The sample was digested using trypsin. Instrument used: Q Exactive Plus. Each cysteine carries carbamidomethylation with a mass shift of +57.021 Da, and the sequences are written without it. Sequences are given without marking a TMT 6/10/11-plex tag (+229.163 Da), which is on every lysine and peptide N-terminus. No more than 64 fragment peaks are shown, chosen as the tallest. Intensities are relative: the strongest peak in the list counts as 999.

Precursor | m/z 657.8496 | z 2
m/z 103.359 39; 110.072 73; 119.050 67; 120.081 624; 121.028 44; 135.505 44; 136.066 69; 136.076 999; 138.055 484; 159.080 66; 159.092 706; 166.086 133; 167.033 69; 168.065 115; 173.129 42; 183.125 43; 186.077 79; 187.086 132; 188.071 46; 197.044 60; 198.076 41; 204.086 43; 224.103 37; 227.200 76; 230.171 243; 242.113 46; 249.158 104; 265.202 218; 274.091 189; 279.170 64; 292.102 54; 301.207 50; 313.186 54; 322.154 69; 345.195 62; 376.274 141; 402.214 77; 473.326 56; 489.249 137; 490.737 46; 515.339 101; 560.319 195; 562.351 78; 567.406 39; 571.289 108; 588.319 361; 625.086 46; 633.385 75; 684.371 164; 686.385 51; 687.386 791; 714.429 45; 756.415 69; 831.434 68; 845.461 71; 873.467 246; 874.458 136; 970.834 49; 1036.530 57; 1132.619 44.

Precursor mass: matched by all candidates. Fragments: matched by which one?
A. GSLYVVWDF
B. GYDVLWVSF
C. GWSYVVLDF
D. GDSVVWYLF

Answer: D, GDSVVWYLF.

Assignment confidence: almost certain
Marked peaks: 120.081 Imm-F, 136.076 Imm-Y, 159.092 Imm-W, 166.086 y(1), 230.171 intact tag, 279.170 y(2), 402.214 b(2), 489.249 b(3), 560.319 a(4), 588.319 b(4), 687.386 b(5), 873.467 b(6), 1036.530 b(7)